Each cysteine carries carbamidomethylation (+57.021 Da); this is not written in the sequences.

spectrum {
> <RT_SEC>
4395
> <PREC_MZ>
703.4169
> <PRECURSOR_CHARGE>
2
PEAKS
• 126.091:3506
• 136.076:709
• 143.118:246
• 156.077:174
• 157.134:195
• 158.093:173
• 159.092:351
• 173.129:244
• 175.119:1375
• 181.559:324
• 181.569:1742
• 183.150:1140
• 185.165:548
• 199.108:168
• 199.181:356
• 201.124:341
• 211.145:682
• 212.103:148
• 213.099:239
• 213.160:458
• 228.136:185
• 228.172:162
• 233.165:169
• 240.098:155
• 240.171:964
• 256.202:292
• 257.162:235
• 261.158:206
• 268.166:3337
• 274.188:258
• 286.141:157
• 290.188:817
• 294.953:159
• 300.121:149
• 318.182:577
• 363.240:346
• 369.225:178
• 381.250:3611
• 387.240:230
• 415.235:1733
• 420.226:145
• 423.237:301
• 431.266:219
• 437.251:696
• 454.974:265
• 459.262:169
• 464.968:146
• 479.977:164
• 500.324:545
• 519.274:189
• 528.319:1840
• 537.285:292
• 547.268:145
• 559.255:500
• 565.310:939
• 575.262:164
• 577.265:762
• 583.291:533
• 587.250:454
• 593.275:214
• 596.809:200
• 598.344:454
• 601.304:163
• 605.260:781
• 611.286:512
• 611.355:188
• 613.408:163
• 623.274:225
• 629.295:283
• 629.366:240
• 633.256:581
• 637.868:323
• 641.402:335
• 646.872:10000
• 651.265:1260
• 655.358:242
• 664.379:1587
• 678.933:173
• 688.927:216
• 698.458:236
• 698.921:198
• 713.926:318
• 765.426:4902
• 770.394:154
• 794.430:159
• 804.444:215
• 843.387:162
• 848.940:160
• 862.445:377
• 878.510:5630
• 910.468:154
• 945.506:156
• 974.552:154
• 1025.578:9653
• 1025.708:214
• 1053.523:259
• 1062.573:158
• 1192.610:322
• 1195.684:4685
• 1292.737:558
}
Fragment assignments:
mz,ion
126.091,Imm-K(ac)-NH3
136.076,Imm-Y
143.118,Imm-K(ac)
158.093,y1-NH3
173.129,internal TV-CO
175.119,y1
183.150,a2
201.124,internal TV
211.145,b2
228.136,internal VQ
233.165,internal FL-CO
240.171,internal PK[Acetyl]-CO
257.162,y2-NH3
261.158,internal FL
268.166,internal PK[Acetyl]
274.188,y2
290.188,internal K[Acetyl]F-CO
318.182,internal K[Acetyl]F
363.240,b3-H2O
381.250,b3
415.235,internal PK[Acetyl]F
420.226,y3-NH3
431.266,internal K[Acetyl]FL
437.251,y3
500.324,a4
528.319,b4
565.310,y4
598.344,y9 2+
613.408,a5
629.366,internal PK[Acetyl]FLT
637.868,y10-H2O 2+
641.402,b5
646.872,y10 2+
664.379,y5
765.426,y6
878.510,y7
1025.578,y8
1195.684,y9
1292.737,y10
First choice: LPK[Acetyl]FLTVQYVR
Probability: 99%
Competing matches: none close
Mods: acetylation on K3 | Theoretical neutral mass: 1404.8129 Da | Matched intensity: 77% | Backbone bonds with an ion: 10 of 10 | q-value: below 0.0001 | Protein: Ubiquitin carboxyl-terminal hydrolase 6 (UBP6, P43593) | Protein positions: 306-316 | Residues whose order the peaks leave open: none

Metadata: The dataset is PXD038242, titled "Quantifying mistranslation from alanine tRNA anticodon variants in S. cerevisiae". Sample from Saccharomyces cerevisiae. Experimental condition: material: cells; medium: medium lacking leucine and uracil. The digestion used trypsin. The instrument in this experiment was Orbitrap Eclipse; ions were fragmented by HCD.